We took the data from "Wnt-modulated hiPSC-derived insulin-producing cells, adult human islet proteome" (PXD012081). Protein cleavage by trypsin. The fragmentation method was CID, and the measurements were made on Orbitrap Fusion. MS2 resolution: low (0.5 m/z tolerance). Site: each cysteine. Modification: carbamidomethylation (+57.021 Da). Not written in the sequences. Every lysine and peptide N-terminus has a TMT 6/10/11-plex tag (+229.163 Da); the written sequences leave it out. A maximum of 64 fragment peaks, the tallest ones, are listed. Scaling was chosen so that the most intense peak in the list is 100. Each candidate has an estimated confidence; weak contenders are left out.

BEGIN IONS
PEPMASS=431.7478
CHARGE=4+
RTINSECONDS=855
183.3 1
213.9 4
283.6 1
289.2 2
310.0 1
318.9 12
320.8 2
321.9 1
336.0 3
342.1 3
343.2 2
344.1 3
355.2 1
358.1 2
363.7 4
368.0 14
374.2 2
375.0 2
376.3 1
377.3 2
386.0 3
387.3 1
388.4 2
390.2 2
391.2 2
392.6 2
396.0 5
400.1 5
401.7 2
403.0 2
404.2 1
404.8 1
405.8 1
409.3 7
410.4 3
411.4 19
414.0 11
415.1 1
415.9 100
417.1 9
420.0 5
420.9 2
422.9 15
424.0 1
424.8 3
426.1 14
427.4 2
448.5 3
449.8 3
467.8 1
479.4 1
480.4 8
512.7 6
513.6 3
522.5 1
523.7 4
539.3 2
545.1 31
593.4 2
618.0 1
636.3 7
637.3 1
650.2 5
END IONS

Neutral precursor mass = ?
The calculation (m/z − 1.00728) × 4 returns 1722.962 Da.

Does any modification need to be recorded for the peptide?
Yes, oxidation on M1.

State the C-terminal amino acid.
Arginine (R).

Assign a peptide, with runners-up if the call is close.
M(+15.99)KPQEPIHNR (almost certain, 99%)

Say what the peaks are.
m/z 426.1: y3 +HNR
m/z 636.3: y5 +PI
m/z 318.9: y5^2
m/z 368.0: b2^2 +M(+15.99)K
m/z 545.1: b5^2 +PQE
m/z 593.4: b6^2 +P
m/z 637.3: y5 iso1